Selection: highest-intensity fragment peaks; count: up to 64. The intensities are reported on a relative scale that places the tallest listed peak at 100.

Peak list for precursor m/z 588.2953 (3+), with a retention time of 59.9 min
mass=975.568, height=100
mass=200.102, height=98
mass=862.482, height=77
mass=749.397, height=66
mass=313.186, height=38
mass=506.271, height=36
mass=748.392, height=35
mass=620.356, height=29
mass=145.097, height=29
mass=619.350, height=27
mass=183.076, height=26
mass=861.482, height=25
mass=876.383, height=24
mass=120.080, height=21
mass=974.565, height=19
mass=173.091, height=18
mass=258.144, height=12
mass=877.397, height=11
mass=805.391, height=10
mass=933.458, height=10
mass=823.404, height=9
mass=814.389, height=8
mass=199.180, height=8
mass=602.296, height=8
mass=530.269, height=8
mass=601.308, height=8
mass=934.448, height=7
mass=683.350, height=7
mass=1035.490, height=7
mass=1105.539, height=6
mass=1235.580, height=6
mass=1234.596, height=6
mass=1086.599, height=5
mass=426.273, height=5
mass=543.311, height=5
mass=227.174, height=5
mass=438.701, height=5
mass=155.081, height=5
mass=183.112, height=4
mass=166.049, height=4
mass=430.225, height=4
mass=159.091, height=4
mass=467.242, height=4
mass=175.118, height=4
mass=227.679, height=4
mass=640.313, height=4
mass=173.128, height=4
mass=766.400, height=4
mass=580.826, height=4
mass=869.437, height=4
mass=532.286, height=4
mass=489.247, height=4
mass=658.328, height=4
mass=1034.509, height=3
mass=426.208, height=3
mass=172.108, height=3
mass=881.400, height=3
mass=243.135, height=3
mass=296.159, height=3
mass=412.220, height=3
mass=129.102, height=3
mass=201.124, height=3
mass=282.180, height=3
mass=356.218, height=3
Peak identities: nothing assigned
ID: unknown
Neutral mass: 1761.864 Da

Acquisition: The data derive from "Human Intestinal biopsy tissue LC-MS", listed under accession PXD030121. Origin (species): Homo sapiens. Sample conditions: material: colon biopsy tissue; clinical group: severe ulcerative colitis; treatment: none (no infliximab history). The protein sample was treated with trypsin for digestion. Fragment spectra were generated by HCD and measured on Orbitrap Exploris 480.